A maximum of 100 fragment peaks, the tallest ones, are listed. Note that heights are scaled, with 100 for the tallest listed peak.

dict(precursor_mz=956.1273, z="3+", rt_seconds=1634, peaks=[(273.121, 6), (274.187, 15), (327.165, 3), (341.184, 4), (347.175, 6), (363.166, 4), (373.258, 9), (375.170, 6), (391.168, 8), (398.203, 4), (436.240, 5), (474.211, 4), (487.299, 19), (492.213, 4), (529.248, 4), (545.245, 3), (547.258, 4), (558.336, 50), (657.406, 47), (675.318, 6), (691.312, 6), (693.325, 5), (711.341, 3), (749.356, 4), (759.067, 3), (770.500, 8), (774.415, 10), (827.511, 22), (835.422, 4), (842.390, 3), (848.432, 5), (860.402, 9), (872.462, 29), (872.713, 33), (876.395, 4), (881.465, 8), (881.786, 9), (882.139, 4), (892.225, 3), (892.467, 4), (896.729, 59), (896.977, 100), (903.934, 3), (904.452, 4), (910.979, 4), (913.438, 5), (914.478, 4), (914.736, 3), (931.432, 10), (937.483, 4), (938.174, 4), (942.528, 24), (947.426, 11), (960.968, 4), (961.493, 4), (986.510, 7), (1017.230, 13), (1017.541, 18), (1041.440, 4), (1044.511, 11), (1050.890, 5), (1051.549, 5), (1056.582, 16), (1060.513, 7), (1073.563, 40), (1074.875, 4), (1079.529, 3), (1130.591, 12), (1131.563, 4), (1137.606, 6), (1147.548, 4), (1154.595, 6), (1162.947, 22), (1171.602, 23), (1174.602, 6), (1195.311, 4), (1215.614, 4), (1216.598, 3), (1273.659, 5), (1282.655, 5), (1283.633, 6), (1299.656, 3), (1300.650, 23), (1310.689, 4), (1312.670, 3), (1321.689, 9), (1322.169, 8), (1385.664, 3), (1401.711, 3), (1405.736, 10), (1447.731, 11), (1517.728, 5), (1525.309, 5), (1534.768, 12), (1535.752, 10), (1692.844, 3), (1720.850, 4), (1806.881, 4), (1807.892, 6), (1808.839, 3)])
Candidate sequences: {"M(ox)SGVTAQGQALSGQSFEDNN(deam)GLVANVVR": 0.98}
Formula: C118H192N36O45S | Precursor mass error: +1.3 ppm | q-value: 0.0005 | Order not fixed by the main ion series: M1-V4, A6-Q7, G8-Q9, G13-Q14, V27-R28
Fragment ions:
int. SGQ	273.12
y2	274.19
b4-CH4SO	327.17
int. QSF	363.17
y3	373.26
b4	391.17
b5-H2O	474.21
y4	487.30
b5	492.21
b6-H2O	545.25
y5	558.34
y6	657.41
b7	691.31
y7	770.50
y8	827.51
y16++	860.40
b9	876.40
y17++	903.93
y9	942.53
b10	947.43
y10	1056.58
b11	1060.51
y21-H2O++	1079.53
b12	1147.55
y11-NH3	1154.60
y11	1171.60
y12-H2O	1282.66
y12-NH3	1283.63
y12	1300.65
y13	1447.73
y14-NH3	1517.73
y14	1534.77
y17	1806.88
y17 M+1	1807.89

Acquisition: The sample material stems from Myxococcus xanthus. Recorded for this sample: material: cells; treatment: biotin 100 µM and cephalexin 35 µg/ml; time: 4 h; medium: 1% CTT liquid medium; extract: streptavidin enrichment of biotinylated proteins, on-bead tryptic digest. Peptides were produced with trypsin as the protease. Tandem mass spectra were obtained on Orbitrap Exploris 480 by means of HCD fragmentation.